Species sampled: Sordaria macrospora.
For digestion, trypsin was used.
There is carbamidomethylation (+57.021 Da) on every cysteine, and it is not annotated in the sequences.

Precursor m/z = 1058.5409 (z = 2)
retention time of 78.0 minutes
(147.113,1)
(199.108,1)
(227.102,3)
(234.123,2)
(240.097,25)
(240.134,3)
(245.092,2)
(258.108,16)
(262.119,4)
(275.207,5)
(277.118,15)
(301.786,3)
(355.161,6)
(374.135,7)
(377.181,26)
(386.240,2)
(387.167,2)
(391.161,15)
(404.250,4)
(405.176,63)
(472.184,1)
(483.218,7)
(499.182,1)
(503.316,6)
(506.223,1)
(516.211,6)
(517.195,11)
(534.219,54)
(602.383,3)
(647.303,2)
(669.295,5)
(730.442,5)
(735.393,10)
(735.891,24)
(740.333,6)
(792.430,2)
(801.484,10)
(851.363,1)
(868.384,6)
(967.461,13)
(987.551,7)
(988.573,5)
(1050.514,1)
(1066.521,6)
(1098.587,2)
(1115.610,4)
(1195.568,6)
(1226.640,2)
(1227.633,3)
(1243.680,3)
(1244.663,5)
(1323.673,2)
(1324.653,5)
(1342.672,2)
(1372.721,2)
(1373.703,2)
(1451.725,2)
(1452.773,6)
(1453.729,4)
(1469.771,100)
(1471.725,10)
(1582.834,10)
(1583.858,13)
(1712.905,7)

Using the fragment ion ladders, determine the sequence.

Precursor neutral mass is 2115.067 Da (m/z 1058.5409, charge state 2+).

y ions: C-terminus first, starting mass water plus a proton (19.018):
y1 147.113: +128.095 = K
y2 275.207: +128.094 = K
y3 404.250: +129.043 = E
y4 503.316: +99.066 = V
y5 602.383: +99.067 = V
y6 730.442: +128.059 = Q
y7 801.484: +71.042 = A
y8 987.551: +186.067 = W
y9 1115.610: +128.059 = Q
y10 1243.680: +128.070 = Q
y11 1372.721: +129.041 = E
y12 1469.771: +97.050 = P
MH+ - last y ion: 646.30 = a gap (residues unknown)

Start at 1.007 (a proton) and follow the b series from the N-terminus:
b2 258.108: +257.101 = maybe A + W, or C(+57.02) + P, or E + Q; order not shown
b3 405.176: +147.068 = F
b4 534.219: +129.043 = E
b5 647.303: +113.084 = L/I

So far the sequence reads {257.101}FELPEQQWAQVVEKK, with masses in place of the unread parts. Each L may be isoleucine.

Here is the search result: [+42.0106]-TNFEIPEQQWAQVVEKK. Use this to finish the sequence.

257.101 = [+42.0106]-TN (calculated 257.101)
The peptide's calculated mass is 2115.064 Da.

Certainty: 99%
Matched peaks: {"147.113": "y1", "275.207": "y2", "404.250": "y3", "503.316": "y4", "602.383": "y5", "730.442": "y6", "801.484": "y7", "987.551": "y8", "1115.610": "y9", "1243.680": "y10", "1372.721": "y11", "1469.771": "y12", "735.393": "y12(2+)", "258.108": "b2", "405.176": "b3", "534.219": "b4", "647.303": "b5", "386.240": "y3-H2O", "1098.587": "y9-NH3", "1226.640": "y10-NH3", "240.097": "b2-H2O", "387.167": "b3-H2O", "516.211": "b4-H2O", "517.195": "b4-NH3", "377.181": "a3", "506.223": "a4", "199.108": "int(PE-CO)", "227.102": "int(PE)", "234.123": "int(NF-CO)", "262.119": "int(NF)", "277.118": "int(FE)", "355.161": "int(PEQ)", "391.161": "int(NFE)", "483.218": "int(PEQQ)", "669.295": "int(PEQQW)", "740.333": "int(PEQQWA)"}